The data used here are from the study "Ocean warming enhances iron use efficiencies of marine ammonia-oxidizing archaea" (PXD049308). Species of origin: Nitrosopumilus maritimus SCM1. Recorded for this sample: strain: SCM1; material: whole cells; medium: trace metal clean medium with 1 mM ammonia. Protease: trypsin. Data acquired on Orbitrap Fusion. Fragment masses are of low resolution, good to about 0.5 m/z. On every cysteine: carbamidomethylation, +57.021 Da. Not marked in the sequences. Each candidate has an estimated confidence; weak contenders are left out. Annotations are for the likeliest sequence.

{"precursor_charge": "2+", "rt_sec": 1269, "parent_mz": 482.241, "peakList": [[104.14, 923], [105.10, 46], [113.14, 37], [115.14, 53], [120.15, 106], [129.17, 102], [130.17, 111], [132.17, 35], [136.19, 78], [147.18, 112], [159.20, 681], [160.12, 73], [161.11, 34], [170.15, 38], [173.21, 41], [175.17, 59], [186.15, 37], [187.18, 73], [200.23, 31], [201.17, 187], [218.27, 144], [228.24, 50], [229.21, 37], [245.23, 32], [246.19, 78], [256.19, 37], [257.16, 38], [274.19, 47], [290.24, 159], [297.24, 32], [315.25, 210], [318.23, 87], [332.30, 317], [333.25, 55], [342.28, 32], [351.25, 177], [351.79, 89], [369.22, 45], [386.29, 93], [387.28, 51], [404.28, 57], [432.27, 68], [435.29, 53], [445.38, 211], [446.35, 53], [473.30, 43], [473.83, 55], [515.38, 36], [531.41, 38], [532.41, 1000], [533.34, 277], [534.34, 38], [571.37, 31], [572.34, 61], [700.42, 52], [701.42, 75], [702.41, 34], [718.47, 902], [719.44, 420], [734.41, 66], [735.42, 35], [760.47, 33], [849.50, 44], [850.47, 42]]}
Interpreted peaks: 104.14 M immonium | 115.14 b(2) | 129.17 y(1)-H2O | 130.17 y(1)-NH3 | 147.18 y(1) | 159.20 W immonium | 200.23 y(2)-H2O | 201.17 y(2)-NH3 | 218.27 y(2) | 228.24 b(3)-H2O | 246.19 b(3) | 315.25 y(3)-NH3 | 332.30 y(3) | 404.28 a(4) | 432.27 b(4) | 445.38 y(4) | 446.35 y(4) isotope | 515.38 y(5)-NH3 | 532.41 y(5) | 533.34 y(5) isotope | 700.42 y(6)-H2O | 701.42 y(6)-NH3 | 702.41 y(6)-NH3 isotope | 718.47 y(6) | 719.44 y(6) isotope | 849.50 y(7)
Rank 1: GGMWSINAK, 0.99
Modified residues: none; Molecular formula: C42H66N12O12S; Monoisotopic mass: 962.4644 Da; Bond coverage: 7 of 8; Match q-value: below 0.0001; Organism: Nitrosopumilus maritimus; Residues the ladder does not order: none